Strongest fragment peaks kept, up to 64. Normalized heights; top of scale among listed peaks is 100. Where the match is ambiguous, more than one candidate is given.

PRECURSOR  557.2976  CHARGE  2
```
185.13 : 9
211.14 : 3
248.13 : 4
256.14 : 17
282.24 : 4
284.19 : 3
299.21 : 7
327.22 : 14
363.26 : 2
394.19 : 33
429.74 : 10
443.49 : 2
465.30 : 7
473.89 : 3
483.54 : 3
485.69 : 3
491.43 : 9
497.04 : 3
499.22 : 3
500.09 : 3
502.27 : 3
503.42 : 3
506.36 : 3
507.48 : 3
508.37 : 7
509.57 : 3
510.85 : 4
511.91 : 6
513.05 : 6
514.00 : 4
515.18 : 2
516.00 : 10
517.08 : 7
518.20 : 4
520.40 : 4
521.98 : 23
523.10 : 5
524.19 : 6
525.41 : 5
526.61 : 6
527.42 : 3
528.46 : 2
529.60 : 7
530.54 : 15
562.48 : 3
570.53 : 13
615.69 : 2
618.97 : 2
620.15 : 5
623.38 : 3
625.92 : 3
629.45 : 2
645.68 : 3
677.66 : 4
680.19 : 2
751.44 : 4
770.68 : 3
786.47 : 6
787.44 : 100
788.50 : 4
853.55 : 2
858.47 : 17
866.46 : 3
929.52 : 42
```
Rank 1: AIAAPQAGAN[Deamidated]TK
Chance of being right: 0.70
Could also be: ALAAPQAGAN[Deamidated]TK, probability 0.30
Precursor neutral mass: 1112.581 Da
Annotated peaks (first sequence): 185.13 = b2 | 248.13 = y2 | 256.14 = b3 | 299.21 = a4 | 327.22 = b4 | 363.26 = y3 | 394.19 = y8++ | 429.74 = y9++ | 491.43 = y5 | 521.98 = y11++ | 623.38 = b7 | 751.44 = b9 | 787.44 = y8 | 788.50 = y8 M+1 | 858.47 = y9 | 866.46 = b10 | 929.52 = y10

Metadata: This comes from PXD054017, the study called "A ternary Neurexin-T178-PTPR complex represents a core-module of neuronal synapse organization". The study's record names Mus musculus and Rattus norvegicus. The sample: material: brain membrane fraction; treatment: affinity purification with anti-GBRG2; method: Orbitrap Elite, CID top10. Enzymatic digestion was performed using trypsin. Fragment masses are of low resolution, good to about 0.5 m/z.